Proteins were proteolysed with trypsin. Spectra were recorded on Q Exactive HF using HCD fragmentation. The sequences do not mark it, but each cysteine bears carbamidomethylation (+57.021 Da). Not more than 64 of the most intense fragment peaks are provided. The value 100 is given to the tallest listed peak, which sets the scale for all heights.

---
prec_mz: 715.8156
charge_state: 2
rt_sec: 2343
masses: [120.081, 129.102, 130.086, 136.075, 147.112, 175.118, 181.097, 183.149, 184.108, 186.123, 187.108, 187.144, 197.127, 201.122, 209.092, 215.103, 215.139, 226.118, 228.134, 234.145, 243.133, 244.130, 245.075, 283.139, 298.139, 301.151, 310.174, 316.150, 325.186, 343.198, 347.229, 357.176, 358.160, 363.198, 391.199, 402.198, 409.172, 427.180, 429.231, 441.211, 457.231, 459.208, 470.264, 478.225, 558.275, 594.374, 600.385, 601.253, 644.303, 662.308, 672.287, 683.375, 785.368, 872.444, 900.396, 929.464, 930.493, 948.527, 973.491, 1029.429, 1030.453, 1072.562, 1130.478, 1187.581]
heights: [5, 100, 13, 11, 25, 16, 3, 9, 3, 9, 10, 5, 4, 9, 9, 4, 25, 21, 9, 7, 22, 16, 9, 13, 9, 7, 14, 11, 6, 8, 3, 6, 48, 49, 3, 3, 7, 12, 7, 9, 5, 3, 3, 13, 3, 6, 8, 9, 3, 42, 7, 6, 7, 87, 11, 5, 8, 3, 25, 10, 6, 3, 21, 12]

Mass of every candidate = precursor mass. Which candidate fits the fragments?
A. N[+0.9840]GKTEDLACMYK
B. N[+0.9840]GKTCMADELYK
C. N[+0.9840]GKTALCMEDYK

The answer is N[+0.9840]GKTEDLACMYK, option A. Matches (b and y ions) = 11 for A, 6 for B and 6 for C.

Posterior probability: 95%
Fragment assignments: [(129.102, "y1-H2O"), (130.086, "y1-NH3"), (136.075, "imm Y"), (147.112, "y1"), (283.139, "b3-H2O"), (301.151, "b3"), (310.174, "y2"), (402.198, "b4"), (441.211, "y3"), (601.253, "y4"), (672.287, "y5"), (785.368, "y6"), (900.396, "y7"), (1029.429, "y8"), (1130.478, "y9")]